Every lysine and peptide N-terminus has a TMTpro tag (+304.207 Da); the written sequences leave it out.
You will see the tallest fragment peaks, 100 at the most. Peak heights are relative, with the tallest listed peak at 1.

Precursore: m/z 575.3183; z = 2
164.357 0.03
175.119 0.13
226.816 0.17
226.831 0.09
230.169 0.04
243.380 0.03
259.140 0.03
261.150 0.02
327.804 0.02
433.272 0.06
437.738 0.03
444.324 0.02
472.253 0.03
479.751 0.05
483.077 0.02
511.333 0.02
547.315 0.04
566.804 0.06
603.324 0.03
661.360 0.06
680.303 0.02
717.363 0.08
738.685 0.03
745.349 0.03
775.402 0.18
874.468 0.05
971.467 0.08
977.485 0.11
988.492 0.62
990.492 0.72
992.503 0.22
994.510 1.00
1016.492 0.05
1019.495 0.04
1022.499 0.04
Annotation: 175.119 [y1]; 259.140 [y2-NH3]; 433.272 [b1]; 472.253 [y4-NH3]; 547.315 [b2]; 566.804 [parent-NH3++]; 603.324 [y6]; 661.360 [b4]; 717.363 [y7]; 775.402 [b5]; 874.468 [b6]
Peptide call: QNGGNVTR
How sure: almost certain, 99%
Lower-ranked matches: nothing close
Modifications: only the fixed ones | Chemical formula: C40[13C]7H81N15[15N]2O16 | Calculated monoisotopic mass: 1148.6223 Da | Mass error: -0.2 ppm | Bonds covered: 6 of 7 | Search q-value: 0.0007 | Measured neutral mass: 1148.622 Da | Order not shown by the fragments: none

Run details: Cleaved with trypsin. Instrument for these spectra: Orbitrap Fusion Lumos.